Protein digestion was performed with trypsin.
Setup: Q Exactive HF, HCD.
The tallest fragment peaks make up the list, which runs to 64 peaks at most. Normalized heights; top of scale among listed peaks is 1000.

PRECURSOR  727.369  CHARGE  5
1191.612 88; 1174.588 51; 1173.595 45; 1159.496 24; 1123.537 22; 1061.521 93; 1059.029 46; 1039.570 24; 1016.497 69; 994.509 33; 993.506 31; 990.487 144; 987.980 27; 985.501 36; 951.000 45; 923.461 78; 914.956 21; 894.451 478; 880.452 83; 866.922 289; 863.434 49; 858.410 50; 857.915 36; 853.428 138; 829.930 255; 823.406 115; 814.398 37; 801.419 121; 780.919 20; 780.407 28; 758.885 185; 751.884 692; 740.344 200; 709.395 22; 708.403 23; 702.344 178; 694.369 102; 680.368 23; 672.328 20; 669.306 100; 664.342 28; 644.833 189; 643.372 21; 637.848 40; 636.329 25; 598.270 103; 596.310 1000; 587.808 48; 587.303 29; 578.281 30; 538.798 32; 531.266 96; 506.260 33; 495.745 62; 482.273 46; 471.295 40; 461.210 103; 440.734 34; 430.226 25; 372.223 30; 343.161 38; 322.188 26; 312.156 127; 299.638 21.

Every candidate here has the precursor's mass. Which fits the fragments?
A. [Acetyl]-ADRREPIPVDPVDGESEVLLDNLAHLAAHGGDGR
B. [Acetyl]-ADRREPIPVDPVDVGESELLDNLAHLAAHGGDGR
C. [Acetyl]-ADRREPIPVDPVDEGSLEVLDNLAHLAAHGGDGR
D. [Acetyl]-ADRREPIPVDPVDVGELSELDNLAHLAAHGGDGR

Answer: D
Tally of matched b and y ions: 27 for A, 32 for B, 26 for C and 35 for D.

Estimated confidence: high
Peaks accounted for: 299.638 y6++, 312.156 int(PVD), 322.188 int(LAH), 343.161 int(LDN), 430.226 b11+++, 440.734 b7++, 461.210 y5, 495.745 y10++, 506.260 y15+++, 531.266 y11++, 538.798 b9++, 578.281 y17+++, 587.303 b10-H2O++, 587.808 y12++, 596.310 b10++, 598.270 y6, 636.329 b11-NH3++, 644.833 b11++, 669.306 y7, 694.369 b12++, 702.344 y14++, 740.344 y8, 751.884 b13++, 758.885 y15++, 801.419 b14++, 814.398 y16-H2O++, 823.406 y16++, 829.930 b15++, 853.428 y9, 857.915 y17-H2O++, 858.410 y17-NH3++, 863.434 b7-NH3, 866.922 y17++, 894.451 b16++, 914.956 y18-NH3++, 923.461 y18++, 951.000 b17++, 985.501 b18-H2O++, 987.980 y19++, 990.487 y10, 994.509 b18++, 1016.497 y20++, 1059.029 b19++, 1061.521 y11, 1123.537 y22++, 1173.595 b10-H2O, 1174.588 b10-H2O isotope, 1191.612 b10